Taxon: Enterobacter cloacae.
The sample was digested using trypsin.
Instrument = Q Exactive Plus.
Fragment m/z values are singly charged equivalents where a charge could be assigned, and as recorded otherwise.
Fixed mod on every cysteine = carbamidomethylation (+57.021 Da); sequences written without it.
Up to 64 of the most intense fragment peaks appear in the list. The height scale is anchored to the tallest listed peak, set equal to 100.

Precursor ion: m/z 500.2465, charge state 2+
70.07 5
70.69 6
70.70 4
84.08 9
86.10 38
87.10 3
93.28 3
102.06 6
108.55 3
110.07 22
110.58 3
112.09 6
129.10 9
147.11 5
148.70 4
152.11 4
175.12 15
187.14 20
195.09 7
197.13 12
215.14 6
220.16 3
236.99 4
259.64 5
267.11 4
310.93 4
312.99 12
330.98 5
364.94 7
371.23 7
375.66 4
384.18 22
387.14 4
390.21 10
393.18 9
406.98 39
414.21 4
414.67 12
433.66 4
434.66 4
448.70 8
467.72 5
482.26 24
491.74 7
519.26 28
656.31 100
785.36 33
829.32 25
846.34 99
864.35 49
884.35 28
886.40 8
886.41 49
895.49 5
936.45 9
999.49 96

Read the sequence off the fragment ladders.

With m/z 500.2465 and charge 2+, the precursor has a neutral mass of 998.478 Da.

The y series goes from the C-terminus, and its starting value is water plus a proton (19.018):
y1 175.12: +156.10 = R
y3 390.21: +215.09 = a gap that fits N + T, or Q + S (order open)
y4 519.26: +129.05 = E
y5 656.31: +137.05 = H
y6 785.36: +129.05 = E
y7 886.40: +101.04 = T
From the last y ion to the intact peptide (MH+): 113.09 = L/I

From these steps alone: LTEHE[215.09 Da]R. Mass does not tell L from I, so L stands for either.

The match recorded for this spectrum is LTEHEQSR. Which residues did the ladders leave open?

215.09 Da is QS, whose residues add up to 215.091.
The whole peptide comes to 998.478 Da, against 998.478 measured.

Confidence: 99%
Interpreted peaks: 656.31 y5, 999.49 parent, 86.10 imm L/I, 785.36 y6, 519.26 y4, 110.07 imm H, 384.18 y6-H2O²⁺, 187.14 a2, 175.12 y1, 197.13 b2-H2O, 390.21 y3, 393.18 y6²⁺, 886.40 y7, 491.74 parent-NH3²⁺, 112.09 imm R-NH3, 102.06 imm E, 215.14 b2, 87.10 imm L/I isotope